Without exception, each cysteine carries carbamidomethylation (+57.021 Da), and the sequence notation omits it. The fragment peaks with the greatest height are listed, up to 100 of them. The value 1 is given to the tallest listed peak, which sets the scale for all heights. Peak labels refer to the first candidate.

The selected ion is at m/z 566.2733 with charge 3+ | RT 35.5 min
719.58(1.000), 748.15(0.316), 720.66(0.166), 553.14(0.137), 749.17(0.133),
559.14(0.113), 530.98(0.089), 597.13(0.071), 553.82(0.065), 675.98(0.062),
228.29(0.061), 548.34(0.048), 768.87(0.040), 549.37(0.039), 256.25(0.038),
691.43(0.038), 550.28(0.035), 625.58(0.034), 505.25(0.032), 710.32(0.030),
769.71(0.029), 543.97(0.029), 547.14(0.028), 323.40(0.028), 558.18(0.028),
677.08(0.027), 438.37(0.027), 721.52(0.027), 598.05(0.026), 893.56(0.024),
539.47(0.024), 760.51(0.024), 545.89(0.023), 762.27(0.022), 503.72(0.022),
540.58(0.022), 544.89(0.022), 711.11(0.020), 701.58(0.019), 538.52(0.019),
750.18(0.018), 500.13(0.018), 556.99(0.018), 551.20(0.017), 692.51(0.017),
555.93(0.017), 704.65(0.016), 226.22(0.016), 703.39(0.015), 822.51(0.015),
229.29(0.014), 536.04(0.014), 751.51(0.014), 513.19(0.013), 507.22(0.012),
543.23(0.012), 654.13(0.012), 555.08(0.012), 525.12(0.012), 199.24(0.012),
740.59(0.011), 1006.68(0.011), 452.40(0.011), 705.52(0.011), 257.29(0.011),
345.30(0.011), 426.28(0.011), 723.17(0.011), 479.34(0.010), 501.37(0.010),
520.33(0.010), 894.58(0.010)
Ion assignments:
- 505.25: y4+
- 691.43: y5+ +W
- 893.56: b8+
- 503.72: b9++ +L
- 692.51: y5+ iso1
- 894.58: b8+ iso1
Leading candidate: LSEEEYAALWCGLR
Confidence in the match: 0.90
Theoretical neutral mass: 1695.7927 Da | Precursor error: +3.2 ppm | Explained intensity: 4% | Measured neutral mass: 1695.798 Da | Order taken from the database: L1-A8, C11-R14

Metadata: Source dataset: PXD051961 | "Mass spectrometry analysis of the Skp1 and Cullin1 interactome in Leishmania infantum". The sample under study is from Leishmania infantum. Proteolytic enzyme: trypsin. Measured on LTQ Orbitrap Velos (CID). MS2 resolution: low (0.5 m/z tolerance).